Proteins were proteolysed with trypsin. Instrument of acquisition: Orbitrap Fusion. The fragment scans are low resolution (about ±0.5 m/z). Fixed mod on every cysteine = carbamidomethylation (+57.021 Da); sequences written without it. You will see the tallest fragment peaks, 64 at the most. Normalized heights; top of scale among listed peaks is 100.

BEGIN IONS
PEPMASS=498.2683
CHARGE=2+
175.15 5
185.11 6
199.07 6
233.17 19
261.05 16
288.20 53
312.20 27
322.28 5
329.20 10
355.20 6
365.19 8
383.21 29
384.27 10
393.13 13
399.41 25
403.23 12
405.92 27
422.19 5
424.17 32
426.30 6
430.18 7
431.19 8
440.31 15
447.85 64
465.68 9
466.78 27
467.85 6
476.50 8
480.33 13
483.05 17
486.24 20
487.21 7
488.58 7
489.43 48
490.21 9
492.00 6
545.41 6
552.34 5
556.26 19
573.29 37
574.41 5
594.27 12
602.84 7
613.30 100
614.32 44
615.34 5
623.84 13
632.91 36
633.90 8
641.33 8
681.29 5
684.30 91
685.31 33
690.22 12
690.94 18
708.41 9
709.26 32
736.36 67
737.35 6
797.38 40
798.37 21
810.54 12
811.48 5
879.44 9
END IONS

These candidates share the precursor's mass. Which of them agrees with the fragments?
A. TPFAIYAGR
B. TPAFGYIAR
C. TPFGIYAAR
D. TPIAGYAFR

Answer: D
Matched b and y fragment ions: 6 for A, 5 for B, 7 for C and 14 for D.

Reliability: confident
Matched peaks:
175.15: y1
199.07: b2
312.20: b3
322.28: y2
355.20: a4
365.19: b4-H2O
383.21: b4
384.27: b4 13C
393.13: y3
399.41: y7++
422.19: b5-H2O
440.31: b5
447.85: y8++
489.43: precursor-H2O++
556.26: y4
613.30: y5
614.32: y5 13C
684.30: y6
685.31: y6 13C
797.38: y7
798.37: y7 13C